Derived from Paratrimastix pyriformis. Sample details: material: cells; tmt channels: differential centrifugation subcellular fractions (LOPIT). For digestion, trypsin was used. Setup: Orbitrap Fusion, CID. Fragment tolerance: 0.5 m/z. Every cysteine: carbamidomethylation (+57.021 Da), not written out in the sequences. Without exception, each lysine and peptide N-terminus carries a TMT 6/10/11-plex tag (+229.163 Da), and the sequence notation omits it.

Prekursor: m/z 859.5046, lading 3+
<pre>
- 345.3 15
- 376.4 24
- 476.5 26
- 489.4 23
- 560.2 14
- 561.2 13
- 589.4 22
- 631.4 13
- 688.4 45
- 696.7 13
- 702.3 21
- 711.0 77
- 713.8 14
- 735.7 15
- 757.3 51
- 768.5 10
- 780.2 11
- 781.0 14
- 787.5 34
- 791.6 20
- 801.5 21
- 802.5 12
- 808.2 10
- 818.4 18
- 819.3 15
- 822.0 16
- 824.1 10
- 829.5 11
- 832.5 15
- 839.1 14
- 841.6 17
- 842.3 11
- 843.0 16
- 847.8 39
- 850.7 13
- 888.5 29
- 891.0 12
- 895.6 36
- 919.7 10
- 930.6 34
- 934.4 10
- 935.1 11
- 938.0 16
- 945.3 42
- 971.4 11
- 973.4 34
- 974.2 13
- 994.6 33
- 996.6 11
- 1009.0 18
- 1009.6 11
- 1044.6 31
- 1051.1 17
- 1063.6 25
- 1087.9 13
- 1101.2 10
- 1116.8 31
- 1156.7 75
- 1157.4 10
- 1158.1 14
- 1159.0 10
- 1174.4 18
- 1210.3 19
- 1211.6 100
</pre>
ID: DMLVVFEKPEEVAAALK
Assignment confidence: near certain
Molecular formula: C110[13C]12H201N22[15N]3O32S
Calculated mass: 2575.4904 Da
Explained intensity: 55%
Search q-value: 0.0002
Neutral mass: 2575.492 Da
Order not fixed by the main ion series: P9-E10
Fragment ions: y1 +K at 376.4, y2 +L at 489.4, y4 +AA at 631.4, y6 +VA at 801.5, y7 +E at 930.6, y9 +PE at 1156.7, y10(2+) +K at 757.3, y11(2+) +E at 822.0, y12(2+) +F at 895.6, y13(2+) +V at 945.3, y14(2+) +V at 994.6, y15(2+) +L at 1051.1, y16(2+) +M at 1116.8, b1 +D at 345.3, b3 +ML at 589.4, b4 +V at 688.4, b5 +V at 787.5, b7 +FE at 1063.6, b8(2+) +K at 711.0, b10(2+) +PE at 824.1, b11(2+) +E at 888.5, b12(2+) +V at 938.0, b13(2+) +A at 973.4, b15(2+) +AA at 1044.6, b16(2+) +L at 1101.2, y6+i at 802.5